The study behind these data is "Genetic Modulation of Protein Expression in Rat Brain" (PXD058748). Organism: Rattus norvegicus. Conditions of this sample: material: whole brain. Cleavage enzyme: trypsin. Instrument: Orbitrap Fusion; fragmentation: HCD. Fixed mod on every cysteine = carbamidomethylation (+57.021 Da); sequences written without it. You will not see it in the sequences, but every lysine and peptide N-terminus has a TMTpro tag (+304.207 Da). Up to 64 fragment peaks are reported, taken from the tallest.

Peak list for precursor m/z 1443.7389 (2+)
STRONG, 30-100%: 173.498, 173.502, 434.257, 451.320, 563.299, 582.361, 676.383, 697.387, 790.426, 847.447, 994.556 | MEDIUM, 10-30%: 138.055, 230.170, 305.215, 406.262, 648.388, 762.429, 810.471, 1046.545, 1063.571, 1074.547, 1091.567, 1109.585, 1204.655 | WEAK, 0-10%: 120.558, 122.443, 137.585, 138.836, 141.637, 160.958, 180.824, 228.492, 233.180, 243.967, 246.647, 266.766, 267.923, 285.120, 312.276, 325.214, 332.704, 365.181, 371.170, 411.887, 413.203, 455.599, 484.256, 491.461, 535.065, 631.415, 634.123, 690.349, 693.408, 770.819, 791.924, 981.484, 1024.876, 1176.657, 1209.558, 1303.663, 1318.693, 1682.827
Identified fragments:
451.320  y(1)+
582.361  y(2)+
697.387  y(3)+
810.471  y(4)+
994.556  y(6)+
1109.585  y(7)+
1682.827  y(12)+
434.257  b(1)+
563.299  b(2)+
676.383  b(3)+
790.426  b(4)+
847.447  b(5)+
1091.567  b(7)+
1204.655  b(8)+
1318.693  b(9)+
1074.547  b(7)-NH3+
406.262  a(1)+
648.388  a(3)+
762.429  a(4)+
1063.571  a(7)+
1176.657  a(8)+
413.203  internal DPSL
305.215  whole tag
Proposed peptides:
#1 EELNGPFLNQTETDPSLDMK | 99%
Calculated mass: 2885.4614 Da | Matched intensity: 68% | Bond coverage: 14 of 19 | Protein: Serine/arginine repetitive matrix 2 (Srrm2, A0A8I6A2Y2) | Residues: 1311-1330 | Protein's organism: Rattus norvegicus | Observed mass: 2885.463 Da | Residues whose order the peaks leave open: P6-F7, Q10-T13, P15-S16